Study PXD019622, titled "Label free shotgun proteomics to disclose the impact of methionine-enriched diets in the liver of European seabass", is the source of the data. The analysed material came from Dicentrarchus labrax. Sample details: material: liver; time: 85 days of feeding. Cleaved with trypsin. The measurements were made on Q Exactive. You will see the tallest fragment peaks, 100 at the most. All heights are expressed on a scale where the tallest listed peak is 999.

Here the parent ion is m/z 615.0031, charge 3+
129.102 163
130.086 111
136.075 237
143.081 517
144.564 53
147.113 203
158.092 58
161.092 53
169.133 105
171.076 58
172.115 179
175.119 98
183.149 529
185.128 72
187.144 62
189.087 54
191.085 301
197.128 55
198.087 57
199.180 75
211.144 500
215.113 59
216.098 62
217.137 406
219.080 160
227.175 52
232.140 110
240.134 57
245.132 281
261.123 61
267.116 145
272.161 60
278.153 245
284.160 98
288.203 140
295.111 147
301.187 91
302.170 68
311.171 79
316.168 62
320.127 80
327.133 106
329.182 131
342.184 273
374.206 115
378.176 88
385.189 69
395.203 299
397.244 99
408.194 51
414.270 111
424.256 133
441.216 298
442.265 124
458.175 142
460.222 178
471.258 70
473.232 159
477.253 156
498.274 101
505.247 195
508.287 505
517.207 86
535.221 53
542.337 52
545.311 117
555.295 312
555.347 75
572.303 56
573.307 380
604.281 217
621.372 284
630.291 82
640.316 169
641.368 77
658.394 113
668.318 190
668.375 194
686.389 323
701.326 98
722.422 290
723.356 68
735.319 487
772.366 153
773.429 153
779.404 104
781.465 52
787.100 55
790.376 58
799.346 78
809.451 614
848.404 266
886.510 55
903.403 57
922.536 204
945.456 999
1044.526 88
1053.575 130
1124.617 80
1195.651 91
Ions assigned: y_1 147.113, y_2 278.153, y_3 441.216, y_4 604.281, y_5 735.319, y_6 848.404, y_7 945.456, y_7 2+ 473.232, y_8 1044.526, b_2 245.132, b_6 573.307, b_7 686.389, y_1-H2O 129.102, y_1-NH3 130.086, b_6-H2O 555.295, b_7-H2O 668.375, b_8-H2O 781.465, a_2 217.137, a_6 545.311, a_7 658.394, GSA-H2O internal 198.087, GSA internal 216.098, SAI internal 272.161, LGSA internal 329.182, PLM internal 342.184, LMY internal 408.194, MYY internal 458.175, PLMY internal 505.247, PLMYYM internal 799.346, imm(Y) 136.075
Best hit: MLLGSAILVPLMYYMK
Assignment confidence: 99%
Modified residues: none
Molecular formula: C87H143N17O20S3
Share of listed intensity explained: 41%
Bonds covered: 11 of 15
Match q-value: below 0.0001
Neutral mass: 1841.987 Da
Likely also present: SMTSGAIAAMLSTILYGR [z=3] - y_1 175.119, b_2 219.080, y_2 232.140, b_3 320.127, y_3 395.203, y_4 508.287, b_6 535.221, y_5 621.372, y_6 722.422, b_9 790.376, y_7 809.451, y_8 922.536, y_9 1053.575, y_10 1124.617, y_11 1195.651